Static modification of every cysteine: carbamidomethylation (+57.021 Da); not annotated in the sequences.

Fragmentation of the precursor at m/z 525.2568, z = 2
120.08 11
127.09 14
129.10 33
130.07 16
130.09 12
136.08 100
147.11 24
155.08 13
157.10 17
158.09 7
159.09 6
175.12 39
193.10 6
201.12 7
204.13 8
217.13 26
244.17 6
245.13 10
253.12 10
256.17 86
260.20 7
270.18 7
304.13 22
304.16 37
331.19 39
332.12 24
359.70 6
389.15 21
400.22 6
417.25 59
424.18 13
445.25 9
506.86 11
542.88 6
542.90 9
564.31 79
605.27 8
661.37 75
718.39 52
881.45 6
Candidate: (pyro)-QGYGPFLER, probability 0.99
Formula: C49H68N12O14
Calculated mass: 1048.4978 Da
Share of listed intensity explained: 68%
Bond coverage: 7 of 8
Taxon: Homo sapiens
Order not fixed by the main ion series: Q1-G2
What each peak is:
136.08 → Imm-Y
564.31 → y(4)
661.37 → y(5)
417.25 → y(3)
718.39 → y(6)
175.12 → y(1)
331.19 → y(5)^2+
304.16 → y(2)
217.13 → PF-CO internal
332.12 → b(3)
304.13 → a(3)
389.15 → b(4)
127.09 → GP-CO internal
155.08 → GP internal
120.08 → Imm-F
245.13 → PF internal
158.09 → y(1)-NH3
400.22 → y(3)-NH3
881.45 → y(7)
359.70 → y(6)^2+

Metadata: Organism of origin: Homo sapiens. Recorded for this sample: clinical group: histologically normal; time: fetal; material: gut; extract: basic reversed-phase peptide fractionation; method: basic reversed-phase fractionation, LTQ Orbitrap Elite; fraction: 07. Peptides were produced with trypsin as the protease. Ions fragmented via HCD.